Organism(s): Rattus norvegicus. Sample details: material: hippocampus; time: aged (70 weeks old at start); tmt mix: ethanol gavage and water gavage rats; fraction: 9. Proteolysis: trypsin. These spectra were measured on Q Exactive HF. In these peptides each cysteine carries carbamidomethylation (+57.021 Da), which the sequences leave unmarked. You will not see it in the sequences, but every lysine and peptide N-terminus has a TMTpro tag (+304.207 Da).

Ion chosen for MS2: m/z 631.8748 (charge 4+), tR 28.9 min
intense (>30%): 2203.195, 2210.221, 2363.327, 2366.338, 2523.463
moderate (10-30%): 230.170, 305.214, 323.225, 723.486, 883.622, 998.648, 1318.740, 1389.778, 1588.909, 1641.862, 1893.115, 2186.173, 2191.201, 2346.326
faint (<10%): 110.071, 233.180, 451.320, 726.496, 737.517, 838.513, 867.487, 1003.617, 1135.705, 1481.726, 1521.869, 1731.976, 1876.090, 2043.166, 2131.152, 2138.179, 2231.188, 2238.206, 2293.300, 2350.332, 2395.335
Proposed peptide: KHEWEAHN[Deamidated]KK [99%]
PTMs: deamidation on N8; Elemental formula: C90[13C]28H186N22[15N]8O29; Matched intensity: 19%; Cleavages seen: 7 of 9; Protein match: Spectrin beta chain (Sptbn1, A6JQC5); Position in protein: 2206-2215; Organism: Rattus norvegicus; Order taken from the database: H2-E3, W4-E5
Peak assignments: Imm-H (110.07); cleaved tag (305.21); y1 (451.32); b1 (737.52); y2 (883.62); y3 (998.65); b3 (1003.62); y4 (1135.71); b5 (1318.74); b6 (1389.78); y7 (1521.87); b8 (1641.86)